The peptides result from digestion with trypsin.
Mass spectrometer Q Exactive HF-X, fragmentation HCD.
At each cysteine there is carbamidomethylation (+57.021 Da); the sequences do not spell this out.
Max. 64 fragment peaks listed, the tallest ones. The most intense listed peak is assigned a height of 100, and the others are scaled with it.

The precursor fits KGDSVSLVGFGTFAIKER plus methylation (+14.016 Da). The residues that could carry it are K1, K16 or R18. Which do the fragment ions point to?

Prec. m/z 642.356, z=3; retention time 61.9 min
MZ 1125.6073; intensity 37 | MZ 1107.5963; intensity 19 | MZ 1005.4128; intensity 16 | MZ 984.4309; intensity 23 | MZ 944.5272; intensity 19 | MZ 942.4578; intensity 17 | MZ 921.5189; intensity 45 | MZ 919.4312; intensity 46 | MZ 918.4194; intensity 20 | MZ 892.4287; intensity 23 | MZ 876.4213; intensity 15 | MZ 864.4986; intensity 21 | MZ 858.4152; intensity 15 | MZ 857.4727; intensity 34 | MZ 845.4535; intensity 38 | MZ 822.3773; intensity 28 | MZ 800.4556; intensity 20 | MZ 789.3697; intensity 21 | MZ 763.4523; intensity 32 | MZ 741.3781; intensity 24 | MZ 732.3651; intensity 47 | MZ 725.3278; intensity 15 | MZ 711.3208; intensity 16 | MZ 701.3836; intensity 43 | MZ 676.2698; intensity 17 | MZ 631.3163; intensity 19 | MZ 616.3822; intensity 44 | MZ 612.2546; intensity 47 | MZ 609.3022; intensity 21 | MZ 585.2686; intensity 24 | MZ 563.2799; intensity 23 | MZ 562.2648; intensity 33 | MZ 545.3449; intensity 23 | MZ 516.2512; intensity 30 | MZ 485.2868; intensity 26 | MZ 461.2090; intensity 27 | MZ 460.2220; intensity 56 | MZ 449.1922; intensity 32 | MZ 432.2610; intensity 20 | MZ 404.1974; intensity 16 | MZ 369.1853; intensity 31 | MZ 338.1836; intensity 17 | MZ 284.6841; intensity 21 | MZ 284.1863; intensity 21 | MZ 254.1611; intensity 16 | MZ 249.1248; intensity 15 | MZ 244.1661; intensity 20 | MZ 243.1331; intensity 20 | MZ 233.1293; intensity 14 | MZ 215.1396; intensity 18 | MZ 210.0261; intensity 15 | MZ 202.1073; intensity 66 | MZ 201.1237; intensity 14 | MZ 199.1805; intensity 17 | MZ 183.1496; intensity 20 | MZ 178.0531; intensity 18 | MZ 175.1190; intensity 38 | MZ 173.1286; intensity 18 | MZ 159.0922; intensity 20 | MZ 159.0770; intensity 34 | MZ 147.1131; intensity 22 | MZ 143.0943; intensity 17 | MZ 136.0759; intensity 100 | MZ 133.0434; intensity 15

The site turns out to be K1: K[Methyl]GDSVSLVGFGTFAIKER. Supporting ion data: y5 at 616.3822, b7 at 701.3836 and y8 at 921.5189. Fit: K1, not K16. It is K1, and not R18, that fits y5 at 616.3822, b7 at 701.3836 and y8 at 921.5189.

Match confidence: secure, 99%
Assignments: 175.1190 y1 +R; 432.2610 y3 +KE; 545.3449 y4 +I; 616.3822 y5 +A; 763.4523 y6 +F; 864.4986 y7 +T; 921.5189 y8 +G; 1125.6073 y10 +GF; 701.3836 b7; 800.4556 b8 +V; 857.4727 b9 +G; 1107.5963 y10-H2O